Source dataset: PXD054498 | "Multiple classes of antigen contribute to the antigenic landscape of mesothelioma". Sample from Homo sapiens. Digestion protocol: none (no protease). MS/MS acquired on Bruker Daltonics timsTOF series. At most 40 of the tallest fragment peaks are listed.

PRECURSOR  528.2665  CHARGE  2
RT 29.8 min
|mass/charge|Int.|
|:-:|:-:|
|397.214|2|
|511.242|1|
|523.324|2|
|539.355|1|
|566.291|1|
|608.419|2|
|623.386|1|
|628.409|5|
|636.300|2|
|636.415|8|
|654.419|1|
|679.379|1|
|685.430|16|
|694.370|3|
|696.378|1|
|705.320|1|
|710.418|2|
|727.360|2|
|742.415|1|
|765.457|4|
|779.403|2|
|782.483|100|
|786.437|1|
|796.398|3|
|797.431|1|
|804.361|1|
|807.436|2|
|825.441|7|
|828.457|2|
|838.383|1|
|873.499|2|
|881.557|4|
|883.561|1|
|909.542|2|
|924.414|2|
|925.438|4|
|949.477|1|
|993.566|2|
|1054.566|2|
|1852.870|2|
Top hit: TEDSILHQL - 90%
Elemental formula: C45H74N12O17 | Calculated monoisotopic mass: 1054.5295 Da | Precursor mass error: -10.5 ppm | Explained intensity: 9% | Backbone bonds with an ion: 6 of 8 | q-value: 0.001 | Protein's organism: Homo sapiens | Measured neutral mass: 1054.518 Da
Explained peaks: y3 (397.21), y5 (623.39), y6 (710.42), b7 (796.40), y7-H2O (807.44), y7 (825.44), b8 (924.41)